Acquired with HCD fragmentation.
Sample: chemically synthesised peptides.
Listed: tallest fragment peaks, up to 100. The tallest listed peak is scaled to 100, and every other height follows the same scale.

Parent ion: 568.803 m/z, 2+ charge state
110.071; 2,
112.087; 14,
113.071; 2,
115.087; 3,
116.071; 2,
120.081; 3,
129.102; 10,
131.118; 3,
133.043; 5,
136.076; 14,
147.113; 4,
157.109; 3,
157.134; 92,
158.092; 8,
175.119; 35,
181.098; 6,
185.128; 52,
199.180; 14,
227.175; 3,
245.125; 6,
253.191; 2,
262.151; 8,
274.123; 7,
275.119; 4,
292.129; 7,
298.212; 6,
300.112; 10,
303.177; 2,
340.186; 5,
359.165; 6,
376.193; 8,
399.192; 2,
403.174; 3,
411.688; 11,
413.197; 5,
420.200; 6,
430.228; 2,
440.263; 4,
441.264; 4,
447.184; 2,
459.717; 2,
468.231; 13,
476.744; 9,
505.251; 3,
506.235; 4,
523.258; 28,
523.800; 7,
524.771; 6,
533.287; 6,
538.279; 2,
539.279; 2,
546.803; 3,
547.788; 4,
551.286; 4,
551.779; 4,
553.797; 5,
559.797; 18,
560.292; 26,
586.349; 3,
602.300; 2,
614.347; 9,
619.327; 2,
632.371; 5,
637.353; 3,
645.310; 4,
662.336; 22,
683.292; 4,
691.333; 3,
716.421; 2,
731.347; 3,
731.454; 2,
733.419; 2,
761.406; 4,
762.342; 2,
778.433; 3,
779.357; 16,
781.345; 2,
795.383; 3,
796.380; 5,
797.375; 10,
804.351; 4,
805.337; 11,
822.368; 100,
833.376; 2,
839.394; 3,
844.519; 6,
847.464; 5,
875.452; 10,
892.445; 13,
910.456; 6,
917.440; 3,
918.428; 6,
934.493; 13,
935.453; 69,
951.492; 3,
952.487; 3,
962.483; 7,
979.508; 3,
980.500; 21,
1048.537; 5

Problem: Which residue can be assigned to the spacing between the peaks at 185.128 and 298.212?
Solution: The match is leucine or isoleucine (L/I): gap 113.084, residue mass 113.084.

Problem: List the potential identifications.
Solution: ALIC(+57.02)RFNSR - secure, 99%

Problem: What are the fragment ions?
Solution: {"112.087": "imm R-17", "120.081": "imm F", "133.043": "imm C(cam)", "157.109": "y1-18", "157.134": "a2", "158.092": "y1-17", "175.119": "y1", "185.128": "b2", "199.180": "int LI-28", "227.175": "int LI", "245.125": "y2-17", "262.151": "y2", "274.123": "int IC(+57.02)", "298.212": "b3", "340.186": "y5^2+", "359.165": "y3-17", "376.193": "y3", "411.688": "y6-17^2+", "420.200": "y6^2+", "468.231": "y7-17^2+", "476.744": "y7^2+", "505.251": "y4-18", "506.235": "y4-17", "523.258": "y4", "524.771": "y8-17^2+", "533.287": "y8^2+", "559.797": "precursor-18^2+", "560.292": "precursor-17^2+", "586.349": "a5", "614.347": "b5", "662.336": "y5-17", "733.419": "a6", "761.406": "b6", "822.368": "y6-17", "839.394": "y6", "847.464": "a7", "875.452": "b7", "934.493": "a8", "935.453": "y7-17", "952.487": "y7", "962.483": "b8", "1048.537": "y8-17"}

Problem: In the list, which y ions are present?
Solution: y1, y2, y3, y4, y5, y6, y7 and y8.